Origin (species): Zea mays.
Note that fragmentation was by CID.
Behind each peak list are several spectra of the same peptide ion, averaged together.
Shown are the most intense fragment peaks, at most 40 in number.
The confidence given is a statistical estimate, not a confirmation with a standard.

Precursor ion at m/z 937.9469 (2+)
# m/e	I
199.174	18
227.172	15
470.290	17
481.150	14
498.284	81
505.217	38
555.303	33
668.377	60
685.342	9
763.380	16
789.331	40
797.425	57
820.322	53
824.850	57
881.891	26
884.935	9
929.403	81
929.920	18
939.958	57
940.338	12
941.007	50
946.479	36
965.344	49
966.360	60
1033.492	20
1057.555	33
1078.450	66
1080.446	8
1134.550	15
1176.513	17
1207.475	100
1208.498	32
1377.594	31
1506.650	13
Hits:
  LLAAEGLELDTDEDENK, probability 99%
Elemental formula: C78H127N19O34
Intensity explained: 61%
Backbone bonds with an ion: 8 of 16
Annotation:
  199.174 a(2)
  227.172 b(2)
  470.290 a(5)
  498.284 b(5)
  505.217 y(4)
  555.303 b(6)
  668.377 b(7)
  789.331 y(14)²⁺
  797.425 b(8)
  824.850 y(15)²⁺
  965.344 y(8)
  966.360 y(8)+i
  1078.450 y(9)
  1207.475 y(10)
  1208.498 y(10)+i
  1377.594 y(12)